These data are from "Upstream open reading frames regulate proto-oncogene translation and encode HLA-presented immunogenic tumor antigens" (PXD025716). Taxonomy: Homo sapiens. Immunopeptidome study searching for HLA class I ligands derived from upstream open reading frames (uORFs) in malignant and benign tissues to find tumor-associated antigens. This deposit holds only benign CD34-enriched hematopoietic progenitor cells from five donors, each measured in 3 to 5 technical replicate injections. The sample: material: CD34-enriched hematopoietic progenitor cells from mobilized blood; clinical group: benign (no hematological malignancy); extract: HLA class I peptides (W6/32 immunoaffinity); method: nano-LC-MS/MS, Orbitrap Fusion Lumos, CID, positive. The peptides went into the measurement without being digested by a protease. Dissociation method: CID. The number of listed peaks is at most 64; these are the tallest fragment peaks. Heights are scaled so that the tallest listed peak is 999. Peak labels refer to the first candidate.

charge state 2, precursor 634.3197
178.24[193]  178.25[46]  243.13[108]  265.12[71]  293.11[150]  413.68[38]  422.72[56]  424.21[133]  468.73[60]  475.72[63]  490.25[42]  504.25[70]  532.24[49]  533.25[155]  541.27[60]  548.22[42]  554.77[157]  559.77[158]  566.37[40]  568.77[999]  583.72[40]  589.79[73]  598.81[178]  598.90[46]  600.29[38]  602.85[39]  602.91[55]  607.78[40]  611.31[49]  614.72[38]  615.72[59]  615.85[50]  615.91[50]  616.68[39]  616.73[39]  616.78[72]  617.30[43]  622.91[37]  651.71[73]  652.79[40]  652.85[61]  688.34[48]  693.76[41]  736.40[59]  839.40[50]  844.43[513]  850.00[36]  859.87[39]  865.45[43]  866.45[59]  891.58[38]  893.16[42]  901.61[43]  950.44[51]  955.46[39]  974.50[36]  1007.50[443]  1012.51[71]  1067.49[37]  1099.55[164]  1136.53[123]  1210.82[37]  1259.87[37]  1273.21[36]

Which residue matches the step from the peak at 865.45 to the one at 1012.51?
The two peaks differ by 147.06; this matches phenylalanine (F), residue mass 147.07.

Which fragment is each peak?
424.21 [y3], 736.40 [y6], 865.45 [y7], 1012.51 [y8], 1099.55 [y9], 598.81 [y10++], 532.24 [b5], 688.34 [b6], 844.43 [b8], 422.72 [b8++], 1007.50 [b9], 504.25 [b9++], 1136.53 [b10], 568.77 [b10++], 243.13 [y2-H2O], 541.27 [y9-H2O++], 589.79 [y10-H2O++], 559.77 [b10-H2O++], 265.12 [int YE-CO], 293.11 [int YE], 617.30 [int PSFER]

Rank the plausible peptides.
APSFERGVYEL, very strong

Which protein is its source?
Probable C-mannosyltransferase DPY19L4 (DPY19L4, Q7Z388), residues 109 to 119.

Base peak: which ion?
mz=568.77; ion=b10++; description=the first 10 residues (APSFERGVYE), charge 2+